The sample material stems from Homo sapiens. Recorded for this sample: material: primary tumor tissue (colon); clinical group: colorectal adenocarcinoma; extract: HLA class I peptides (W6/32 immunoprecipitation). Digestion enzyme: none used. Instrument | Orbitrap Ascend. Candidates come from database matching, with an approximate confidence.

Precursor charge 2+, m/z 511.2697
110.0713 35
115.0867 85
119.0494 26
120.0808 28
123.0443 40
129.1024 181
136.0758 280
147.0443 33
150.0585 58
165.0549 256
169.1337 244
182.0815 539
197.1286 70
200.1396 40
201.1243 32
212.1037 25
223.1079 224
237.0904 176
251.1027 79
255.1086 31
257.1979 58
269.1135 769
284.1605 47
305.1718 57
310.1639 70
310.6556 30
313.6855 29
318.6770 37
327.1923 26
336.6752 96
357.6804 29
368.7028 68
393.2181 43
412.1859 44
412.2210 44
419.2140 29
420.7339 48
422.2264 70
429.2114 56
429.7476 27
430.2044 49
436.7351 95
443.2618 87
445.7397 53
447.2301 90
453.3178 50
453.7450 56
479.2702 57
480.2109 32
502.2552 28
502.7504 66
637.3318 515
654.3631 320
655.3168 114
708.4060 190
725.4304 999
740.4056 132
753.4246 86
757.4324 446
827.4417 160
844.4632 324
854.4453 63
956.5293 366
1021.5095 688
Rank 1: KKGENPVSY (prob. 99%)
Mods: none; Calculated mass: 1020.5240 Da; Precursor error: +0.8 ppm; Explained intensity: 44%; Cleavages seen: 5 of 8; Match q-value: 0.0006; From protein: Thioredoxin domain-containing protein 16 (TXNDC16, Q9P2K2); Protein positions: 471-479; Organism: Homo sapiens; Order not fixed by the main ion series: G3-E4, N5-P6
Peak labels: y1+ (182.0815); y2+ (269.1135); b2+ (257.1979); b4+ (443.2618); b6+ (654.3631); b7+ (753.4246); b8++ (420.7339); y2-H2O+ (251.1027); b6-NH3+ (637.3318); b6-H2O++ (318.6770); b7-NH3++ (368.7028); b8-NH3++ (412.2210); a7+ (725.4304); int PVS (284.1605); int KGEN (429.2114); immonium Y (136.0758)